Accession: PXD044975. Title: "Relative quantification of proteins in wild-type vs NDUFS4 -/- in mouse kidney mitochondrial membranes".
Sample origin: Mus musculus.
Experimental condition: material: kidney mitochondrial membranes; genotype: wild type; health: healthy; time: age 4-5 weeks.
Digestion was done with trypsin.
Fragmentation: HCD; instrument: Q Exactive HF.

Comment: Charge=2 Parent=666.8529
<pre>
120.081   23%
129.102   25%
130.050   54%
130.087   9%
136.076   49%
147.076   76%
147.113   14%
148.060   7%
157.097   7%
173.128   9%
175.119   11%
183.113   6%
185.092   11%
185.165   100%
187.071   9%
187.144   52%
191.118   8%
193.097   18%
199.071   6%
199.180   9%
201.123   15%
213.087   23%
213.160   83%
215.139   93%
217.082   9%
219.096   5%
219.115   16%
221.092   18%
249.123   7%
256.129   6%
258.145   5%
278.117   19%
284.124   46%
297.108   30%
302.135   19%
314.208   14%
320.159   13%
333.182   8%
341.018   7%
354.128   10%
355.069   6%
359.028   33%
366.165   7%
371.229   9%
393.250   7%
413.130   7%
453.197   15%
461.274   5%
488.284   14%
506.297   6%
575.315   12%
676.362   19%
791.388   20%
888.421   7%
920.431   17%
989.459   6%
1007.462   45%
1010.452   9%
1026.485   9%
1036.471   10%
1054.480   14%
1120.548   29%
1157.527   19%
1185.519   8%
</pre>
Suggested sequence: VLLSEDTSGGNIK
Match confidence: confident
Modified residues: none
Molecular formula: C56H97N15O22
Calculated monoisotopic mass: 1331.6933 Da
Explained intensity: 32%
Bond coverage: 8 of 12
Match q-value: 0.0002
Stretches of unproven order: V1-L2, G9-I12
What each peak is: 129.102 y_1-H2O | 130.087 y_1-NH3 | 147.113 y_1 | 185.165 a_2 | 213.160 b_2 | 314.208 LLS internal | 488.284 y_5 | 575.315 y_6 | 676.362 y_7 | 791.388 y_8 | 920.431 y_9 | 989.459 y_10-H2O | 1007.462 y_10 | 1120.548 y_11